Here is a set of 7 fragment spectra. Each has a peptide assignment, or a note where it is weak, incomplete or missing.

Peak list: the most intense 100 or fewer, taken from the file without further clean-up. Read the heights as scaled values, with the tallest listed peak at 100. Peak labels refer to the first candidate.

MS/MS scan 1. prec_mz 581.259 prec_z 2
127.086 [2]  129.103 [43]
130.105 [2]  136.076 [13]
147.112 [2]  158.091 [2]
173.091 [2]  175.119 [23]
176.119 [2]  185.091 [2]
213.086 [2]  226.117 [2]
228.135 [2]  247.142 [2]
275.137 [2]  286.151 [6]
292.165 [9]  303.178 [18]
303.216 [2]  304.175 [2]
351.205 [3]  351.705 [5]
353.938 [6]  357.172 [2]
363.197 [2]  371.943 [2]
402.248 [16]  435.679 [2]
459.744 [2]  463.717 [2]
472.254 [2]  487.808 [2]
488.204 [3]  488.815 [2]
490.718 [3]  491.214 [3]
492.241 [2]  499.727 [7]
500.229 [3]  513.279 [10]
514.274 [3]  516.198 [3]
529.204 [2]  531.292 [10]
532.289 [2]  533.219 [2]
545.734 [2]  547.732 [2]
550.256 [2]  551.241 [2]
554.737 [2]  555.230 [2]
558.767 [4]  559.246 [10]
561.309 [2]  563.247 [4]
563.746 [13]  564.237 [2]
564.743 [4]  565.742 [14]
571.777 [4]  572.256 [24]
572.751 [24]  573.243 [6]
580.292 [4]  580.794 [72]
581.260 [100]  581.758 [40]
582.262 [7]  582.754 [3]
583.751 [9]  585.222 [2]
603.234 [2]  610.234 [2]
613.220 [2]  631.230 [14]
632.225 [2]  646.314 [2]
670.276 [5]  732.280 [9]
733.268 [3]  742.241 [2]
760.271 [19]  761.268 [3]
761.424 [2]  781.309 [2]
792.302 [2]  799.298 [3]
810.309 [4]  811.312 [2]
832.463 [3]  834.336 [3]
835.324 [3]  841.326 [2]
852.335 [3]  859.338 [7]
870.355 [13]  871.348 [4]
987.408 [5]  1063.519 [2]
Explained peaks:
175.119 y1
303.178 y2
402.248 y3
531.292 y4
670.276 y5
870.355 y7
435.679 y7++
499.727 y8++
292.165 b2
363.197 b3
492.241 b4
631.230 b5
760.271 b6
859.338 b7
987.408 b8
158.091 y1-NH3
286.151 y2-NH3
513.279 y4-H2O
781.309 y6-H2O
852.335 y7-H2O
490.718 y8-H2O++
491.214 y8-NH3++
275.137 b2-NH3
613.220 b5-H2O
841.326 b7-H2O
603.234 a5
732.280 a6
572.256 parent-H2O++
581.260 parent++
228.135 VQ internal
136.076 imm(Y)
500.229 y8++ 13C
581.758 parent++ 13C
582.262 parent++ 13C2
761.268 b6 13C
Matches:
1. YKAEDEVQR plus an aluminium ion in place of three protons (+23.958 Da), site not determined | good, 90%

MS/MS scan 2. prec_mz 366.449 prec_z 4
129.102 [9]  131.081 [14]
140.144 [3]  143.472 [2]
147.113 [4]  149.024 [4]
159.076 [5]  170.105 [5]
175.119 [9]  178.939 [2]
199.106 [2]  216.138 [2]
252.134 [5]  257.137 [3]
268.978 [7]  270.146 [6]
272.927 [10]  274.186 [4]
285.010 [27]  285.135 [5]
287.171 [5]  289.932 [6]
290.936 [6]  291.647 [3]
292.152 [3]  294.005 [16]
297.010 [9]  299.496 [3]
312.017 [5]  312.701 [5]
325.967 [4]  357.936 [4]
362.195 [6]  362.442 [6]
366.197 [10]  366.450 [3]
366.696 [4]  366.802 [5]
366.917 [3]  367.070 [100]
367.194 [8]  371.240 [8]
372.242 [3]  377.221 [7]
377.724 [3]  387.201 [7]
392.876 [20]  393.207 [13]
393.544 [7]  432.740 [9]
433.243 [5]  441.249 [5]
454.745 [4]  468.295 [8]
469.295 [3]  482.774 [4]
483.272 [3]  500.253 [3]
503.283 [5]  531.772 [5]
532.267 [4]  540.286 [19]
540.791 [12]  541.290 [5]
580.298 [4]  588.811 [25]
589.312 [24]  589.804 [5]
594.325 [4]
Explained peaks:
175.119 y1
274.186 y2
371.240 y3
468.295 y4
312.701 y5++
377.221 y6++
441.249 y7++
482.774 y8++
540.286 y9++
588.811 y10++
392.876 y10+++
216.138 b2
287.171 b3
291.647 b6++
432.740 y7-NH3++
531.772 y9-NH3++
580.298 y10-NH3++
199.106 b2-NH3
270.146 b3-NH3
362.195 parent-NH3++++
366.450 parent++++
131.081 SA-CO internal
159.076 SA internal
362.442 parent-NH3++++ 13C
372.242 y3 13C
377.724 y6++ 13C
393.207 y10+++ 13C
393.544 y10+++ 13C2
433.243 y7-NH3++ 13C
469.295 y4 13C
483.272 y8++ 13C
540.791 y9++ 13C
541.290 y9++ 13C2
589.312 y10++ 13C
Matches:
1. KSAPDT[Dehydrated]QERPPVR | fair, 75%
2. KSAPD[Dehydrated]TQERPPVR | speculative, 15%
The peaks do not settle the modification site.
Taxon: Homo sapiens

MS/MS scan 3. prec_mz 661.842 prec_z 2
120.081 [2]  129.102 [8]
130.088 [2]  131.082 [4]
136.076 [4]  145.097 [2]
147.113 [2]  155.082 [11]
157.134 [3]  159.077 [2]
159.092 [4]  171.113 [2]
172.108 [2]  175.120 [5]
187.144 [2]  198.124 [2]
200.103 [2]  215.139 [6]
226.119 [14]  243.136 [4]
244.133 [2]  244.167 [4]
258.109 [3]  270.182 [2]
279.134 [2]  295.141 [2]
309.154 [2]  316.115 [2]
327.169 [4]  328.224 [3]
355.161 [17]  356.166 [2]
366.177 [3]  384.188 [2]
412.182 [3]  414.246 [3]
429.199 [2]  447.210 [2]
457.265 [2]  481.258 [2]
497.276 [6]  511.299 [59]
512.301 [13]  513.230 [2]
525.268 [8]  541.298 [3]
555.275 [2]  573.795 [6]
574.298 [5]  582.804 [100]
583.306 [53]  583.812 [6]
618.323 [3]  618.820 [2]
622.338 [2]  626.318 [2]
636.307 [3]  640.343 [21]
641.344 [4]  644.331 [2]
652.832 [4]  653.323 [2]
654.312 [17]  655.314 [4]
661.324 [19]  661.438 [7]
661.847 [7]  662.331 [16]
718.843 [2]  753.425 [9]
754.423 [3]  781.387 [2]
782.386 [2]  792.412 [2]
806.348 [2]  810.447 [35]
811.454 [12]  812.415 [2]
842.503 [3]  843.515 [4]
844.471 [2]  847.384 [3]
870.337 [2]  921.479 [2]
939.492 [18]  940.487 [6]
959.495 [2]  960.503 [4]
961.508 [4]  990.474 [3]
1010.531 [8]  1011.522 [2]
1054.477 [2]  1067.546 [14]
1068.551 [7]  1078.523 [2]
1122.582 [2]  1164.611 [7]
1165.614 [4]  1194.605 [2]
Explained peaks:
175.120 y1
414.246 y4
511.299 y5
640.343 y6
753.425 y7
810.447 y8
939.492 y9
1010.531 y10
1067.546 y11
1164.611 y12
582.804 y12++
618.323 y13++
159.077 b2
384.188 b5
513.230 b6
622.338 y6-H2O
921.479 y9-H2O
525.268 y11-H2O++
573.795 y12-H2O++
295.141 b4-H2O
366.177 b5-H2O
131.082 a2
652.832 parent-H2O++
653.323 parent-NH3++
155.082 PG internal
171.113 GL internal
215.139 LE-CO internal
226.119 APG internal
243.136 LE internal
258.109 GAE internal
355.161 PGAE internal
412.182 PGAEG internal
429.199 EGLE internal
356.166 PGAE internal 13C
512.301 y5 13C
574.298 y12-H2O++ 13C
583.306 y12++ 13C
583.812 y12++ 13C2
618.820 y13++ 13C
641.344 y6 13C
754.423 y7 13C
811.454 y8 13C
940.487 y9 13C
1068.551 y11 13C
1165.614 y12 13C
Matches:
1. SAPGAEGLEPPAAR | firm, 99%
Formula: C56H91N17O20
Calculated monoisotopic mass: 1321.6626 Da
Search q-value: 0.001
Taxon: Homo sapiens
Specificity: one end was not made by the enzyme

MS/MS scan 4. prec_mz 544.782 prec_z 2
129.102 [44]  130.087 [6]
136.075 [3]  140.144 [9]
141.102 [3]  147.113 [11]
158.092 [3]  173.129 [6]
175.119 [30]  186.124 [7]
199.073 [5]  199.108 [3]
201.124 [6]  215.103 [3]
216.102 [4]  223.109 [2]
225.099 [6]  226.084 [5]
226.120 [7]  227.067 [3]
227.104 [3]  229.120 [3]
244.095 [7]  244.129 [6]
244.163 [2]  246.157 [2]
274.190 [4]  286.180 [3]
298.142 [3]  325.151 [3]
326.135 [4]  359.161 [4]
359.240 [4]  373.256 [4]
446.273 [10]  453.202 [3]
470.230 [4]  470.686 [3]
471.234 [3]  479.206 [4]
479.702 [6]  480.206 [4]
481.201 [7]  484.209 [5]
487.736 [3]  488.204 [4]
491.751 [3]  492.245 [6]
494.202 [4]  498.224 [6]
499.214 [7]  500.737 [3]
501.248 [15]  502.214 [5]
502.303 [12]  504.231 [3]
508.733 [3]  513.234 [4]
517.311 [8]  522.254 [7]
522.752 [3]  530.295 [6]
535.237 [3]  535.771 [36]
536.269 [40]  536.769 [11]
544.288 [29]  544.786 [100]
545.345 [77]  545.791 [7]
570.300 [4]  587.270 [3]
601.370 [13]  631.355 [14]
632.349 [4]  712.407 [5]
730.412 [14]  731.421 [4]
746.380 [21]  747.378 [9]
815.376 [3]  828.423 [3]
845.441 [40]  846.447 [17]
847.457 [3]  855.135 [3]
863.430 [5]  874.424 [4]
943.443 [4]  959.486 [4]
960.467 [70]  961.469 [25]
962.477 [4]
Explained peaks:
175.119 y1
274.190 y2
373.256 y3
502.303 y4
601.370 y5
730.412 y6
845.441 y7
960.467 y8
244.129 b2
359.161 b3
488.204 b4
587.270 b5
815.376 b7
158.092 y1-NH3
712.407 y6-H2O
828.423 y7-NH3
943.443 y8-NH3
226.120 b2-H2O
227.104 b2-NH3
535.771 parent-H2O++
536.269 parent-NH3++
544.786 parent++
201.124 EV-CO internal
229.120 EV internal
536.769 parent-NH3++ 13C
731.421 y6 13C
846.447 y7 13C
847.457 y7 13C2
961.469 y8 13C
962.477 y8 13C2
Matches:
1. KDDEVQ[Deamidated]VVR | firm, 99%
Formula: C45H77N13O18
Calculated monoisotopic mass: 1087.5510 Da
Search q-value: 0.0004

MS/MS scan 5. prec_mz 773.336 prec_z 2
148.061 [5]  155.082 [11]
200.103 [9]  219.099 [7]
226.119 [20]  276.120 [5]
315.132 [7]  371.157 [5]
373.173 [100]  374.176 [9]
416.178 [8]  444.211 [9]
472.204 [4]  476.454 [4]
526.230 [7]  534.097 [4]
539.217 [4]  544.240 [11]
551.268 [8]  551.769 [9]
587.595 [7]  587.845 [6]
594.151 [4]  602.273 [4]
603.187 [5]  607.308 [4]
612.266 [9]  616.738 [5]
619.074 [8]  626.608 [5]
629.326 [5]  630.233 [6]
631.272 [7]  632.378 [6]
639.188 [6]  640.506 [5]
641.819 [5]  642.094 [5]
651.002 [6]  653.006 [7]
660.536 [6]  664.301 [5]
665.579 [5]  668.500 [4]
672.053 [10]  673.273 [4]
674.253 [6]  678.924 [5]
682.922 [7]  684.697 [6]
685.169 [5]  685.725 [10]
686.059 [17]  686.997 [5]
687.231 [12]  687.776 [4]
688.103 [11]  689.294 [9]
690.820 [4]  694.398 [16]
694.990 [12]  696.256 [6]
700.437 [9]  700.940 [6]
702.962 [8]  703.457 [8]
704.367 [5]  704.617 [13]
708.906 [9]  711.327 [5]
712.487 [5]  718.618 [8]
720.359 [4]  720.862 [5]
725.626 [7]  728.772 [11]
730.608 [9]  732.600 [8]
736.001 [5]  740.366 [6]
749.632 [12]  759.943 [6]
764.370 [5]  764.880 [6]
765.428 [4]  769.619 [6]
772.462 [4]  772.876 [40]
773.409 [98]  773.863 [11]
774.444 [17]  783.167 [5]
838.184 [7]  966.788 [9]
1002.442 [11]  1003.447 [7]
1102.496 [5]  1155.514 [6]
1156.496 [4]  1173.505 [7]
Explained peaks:
148.061 y1
219.099 y2
276.120 y3
373.173 y4
444.211 y5
1002.442 y11
200.103 b2
315.132 b3
416.178 b4
544.240 b5
1173.505 b12
526.230 b5-H2O
226.119 APG internal
371.157 PSDA internal
472.204 PSDAT internal
374.176 y4 13C
1003.447 y11 13C
Matches:
1. AQDTQPSDATSAPGAE | firm, 99%
Formula: C61H96N18O29
Calculated monoisotopic mass: 1544.6591 Da
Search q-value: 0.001
Taxon: Homo sapiens
Specificity: one end was not made by the enzyme

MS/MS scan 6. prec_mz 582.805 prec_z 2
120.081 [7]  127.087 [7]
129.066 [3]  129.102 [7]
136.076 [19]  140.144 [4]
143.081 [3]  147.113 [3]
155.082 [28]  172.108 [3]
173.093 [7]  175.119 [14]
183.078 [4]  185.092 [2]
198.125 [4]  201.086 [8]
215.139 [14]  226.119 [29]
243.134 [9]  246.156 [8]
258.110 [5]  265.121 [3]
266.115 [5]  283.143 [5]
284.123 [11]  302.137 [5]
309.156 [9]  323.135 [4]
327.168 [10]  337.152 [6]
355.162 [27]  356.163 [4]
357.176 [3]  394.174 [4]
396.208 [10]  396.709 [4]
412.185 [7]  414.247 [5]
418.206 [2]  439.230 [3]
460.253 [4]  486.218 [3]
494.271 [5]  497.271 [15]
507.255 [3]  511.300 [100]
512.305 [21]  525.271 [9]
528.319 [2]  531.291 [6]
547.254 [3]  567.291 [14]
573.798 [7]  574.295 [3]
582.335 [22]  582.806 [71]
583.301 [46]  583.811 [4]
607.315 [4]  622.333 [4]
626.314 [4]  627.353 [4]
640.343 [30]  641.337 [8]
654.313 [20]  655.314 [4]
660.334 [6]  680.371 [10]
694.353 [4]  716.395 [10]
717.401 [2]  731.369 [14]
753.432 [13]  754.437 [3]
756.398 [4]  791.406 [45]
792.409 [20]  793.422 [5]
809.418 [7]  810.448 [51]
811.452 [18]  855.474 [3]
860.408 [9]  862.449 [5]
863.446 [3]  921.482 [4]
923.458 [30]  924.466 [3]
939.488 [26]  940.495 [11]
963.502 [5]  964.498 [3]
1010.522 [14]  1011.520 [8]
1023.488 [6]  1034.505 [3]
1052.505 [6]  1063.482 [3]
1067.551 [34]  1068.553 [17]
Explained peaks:
175.119 y1
246.156 y2
414.247 y4
511.300 y5
640.343 y6
753.432 y7
810.448 y8
939.488 y9
1010.522 y10
1067.551 y11
155.082 b2
226.119 b3
355.162 b4
412.185 b5
525.271 b6
654.313 b7
494.271 y5-NH3
622.333 y6-H2O
793.422 y8-NH3
921.482 y9-H2O
337.152 b4-H2O
394.174 b5-H2O
507.255 b6-H2O
127.087 a2
198.125 a3
327.168 a4
497.271 a6
626.314 a7
573.798 parent-H2O++
582.806 parent++
129.066 GA internal
143.081 AA internal
173.093 AE-CO internal
183.078 AE-H2O internal
201.086 AE internal
215.139 LE-CO internal
243.134 LE internal
258.110 GAE internal
356.163 b4 13C
512.305 y5 13C
574.295 parent-H2O++ 13C
655.314 b7 13C
754.437 y7 13C
811.452 y8 13C
940.495 y9 13C
1011.520 y10 13C
1068.553 y11 13C
Matches:
1. PGAEGLEPPAAR | firm, 99%
Formula: C50H81N15O17
Calculated monoisotopic mass: 1163.5935 Da
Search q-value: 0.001
Taxon: Homo sapiens
Specificity: one end was not made by the enzyme

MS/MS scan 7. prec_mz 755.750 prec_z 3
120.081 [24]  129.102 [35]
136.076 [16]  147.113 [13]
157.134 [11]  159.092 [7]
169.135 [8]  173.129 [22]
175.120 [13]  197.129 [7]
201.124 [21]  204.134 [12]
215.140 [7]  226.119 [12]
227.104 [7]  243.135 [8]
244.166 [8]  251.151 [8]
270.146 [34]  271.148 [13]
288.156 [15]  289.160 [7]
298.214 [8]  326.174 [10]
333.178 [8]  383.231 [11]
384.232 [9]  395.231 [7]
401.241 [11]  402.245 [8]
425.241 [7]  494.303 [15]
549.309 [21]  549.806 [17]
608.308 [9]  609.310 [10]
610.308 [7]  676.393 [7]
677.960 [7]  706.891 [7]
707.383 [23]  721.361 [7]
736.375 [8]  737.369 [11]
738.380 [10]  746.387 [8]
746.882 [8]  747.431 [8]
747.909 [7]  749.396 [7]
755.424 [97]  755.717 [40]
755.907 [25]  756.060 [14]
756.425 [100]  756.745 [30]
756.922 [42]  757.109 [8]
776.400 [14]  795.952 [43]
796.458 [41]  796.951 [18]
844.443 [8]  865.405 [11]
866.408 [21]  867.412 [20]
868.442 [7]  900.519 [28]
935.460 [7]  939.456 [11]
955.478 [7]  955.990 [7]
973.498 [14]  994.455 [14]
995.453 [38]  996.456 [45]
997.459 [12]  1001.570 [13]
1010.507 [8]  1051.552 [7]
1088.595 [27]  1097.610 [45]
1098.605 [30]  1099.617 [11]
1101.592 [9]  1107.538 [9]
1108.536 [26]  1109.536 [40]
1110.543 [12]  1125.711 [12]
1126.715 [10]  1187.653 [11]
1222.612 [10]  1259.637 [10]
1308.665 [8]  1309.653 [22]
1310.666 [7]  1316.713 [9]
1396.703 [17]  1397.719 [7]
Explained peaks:
175.120 y1
1097.610 y10
549.309 y10++
747.431 y14++
795.952 y15++
1051.552 b10-H2O
129.102 a2
136.076 imm(Y)
549.806 y10++ 13C
796.458 y15++ 13C
1098.605 y10 13C
1099.617 y10 13C2
Matches:
1. VGINYQPPTVVPGGDLAK[Carbamidomethyl]VQR | speculative, 35%
2. VGINYQPPTVVPGGD[Carbamidomethyl]LAKVQR | speculative, 5%
The peaks do not settle the modification site.

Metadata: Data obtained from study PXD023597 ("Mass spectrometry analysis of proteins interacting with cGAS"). Taxon: Homo sapiens. Experimental condition: strain: HEK293A; material: cell lysate immunoprecipitate; extract: S-protein agarose pull-down, SDS-PAGE gel slices, trypsin digest. Cleavage enzyme: trypsin. Recorded with HCD fragmentation (instrument: LTQ Orbitrap Elite).